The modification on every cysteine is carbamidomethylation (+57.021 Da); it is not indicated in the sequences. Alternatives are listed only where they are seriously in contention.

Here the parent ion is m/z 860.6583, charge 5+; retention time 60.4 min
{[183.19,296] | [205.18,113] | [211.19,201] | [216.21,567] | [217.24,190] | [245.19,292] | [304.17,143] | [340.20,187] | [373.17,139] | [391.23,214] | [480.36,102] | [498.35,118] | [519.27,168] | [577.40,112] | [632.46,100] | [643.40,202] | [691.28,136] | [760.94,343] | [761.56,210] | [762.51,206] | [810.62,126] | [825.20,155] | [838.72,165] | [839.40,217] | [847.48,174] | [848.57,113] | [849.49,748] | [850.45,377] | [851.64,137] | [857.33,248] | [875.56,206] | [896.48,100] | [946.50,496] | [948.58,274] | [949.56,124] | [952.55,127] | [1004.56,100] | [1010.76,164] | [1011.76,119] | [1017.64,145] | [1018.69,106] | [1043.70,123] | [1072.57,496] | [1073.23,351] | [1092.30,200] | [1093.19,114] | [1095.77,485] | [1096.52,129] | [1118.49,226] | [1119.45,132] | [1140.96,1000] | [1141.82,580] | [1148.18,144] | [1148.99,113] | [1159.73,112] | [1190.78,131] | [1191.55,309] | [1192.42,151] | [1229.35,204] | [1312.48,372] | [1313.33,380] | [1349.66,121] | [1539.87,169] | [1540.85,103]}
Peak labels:
- y5, 577.40
- y6 +N, 691.28
- y8 +SA, 849.49
- y9 +V, 948.58
- y19^2+, 1043.70
- y20^2+ +P, 1092.30
- y21^2+ +P, 1140.96
- y21^3+, 760.94
- y24^2+ +PFV, 1312.48
- y24^3+, 875.56
- y32^3+, 1148.18
- b2 +FG, 205.18
- b3 +V, 304.17
- b4 +S, 391.23
- b5 +K, 519.27
- b15, 1539.87
- b16^2+ +H, 839.40
- b19^2+ +PFV, 1010.76
- b30^3+, 1072.57
- b4-18, 373.17
- precursor-18^5+, 857.33
- y8 iso1, 850.45
- y9 iso1, 949.56
- b15 iso1, 1540.85
Possible sequences:
  FGVSKPLESAPIIAEHPFVPPSAPTRPEVYHVSANAMSIR (99%)
Modifications: none; Formula: C196H304N52O55S; Matched intensity: 43%; Backbone bonds with an ion: 15 of 39; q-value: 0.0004; Protein match: Titin (TTN, Q8WZ42); Location: 29748-29787; Organism: Homo sapiens; Precursor neutral mass: 4298.255 Da

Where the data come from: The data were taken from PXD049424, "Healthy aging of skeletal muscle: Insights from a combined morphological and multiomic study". The sample originates from Homo sapiens. Recorded for this sample: material: skeletal muscle biopsy; clinical group: healthy (no neuromuscular disorder); extract: whole tissue protein lysate, tryptic digest. The sample was digested using trypsin. Data were collected with HCD fragmentation on Orbitrap Fusion Lumos. Fragment tolerance: 0.5 m/z.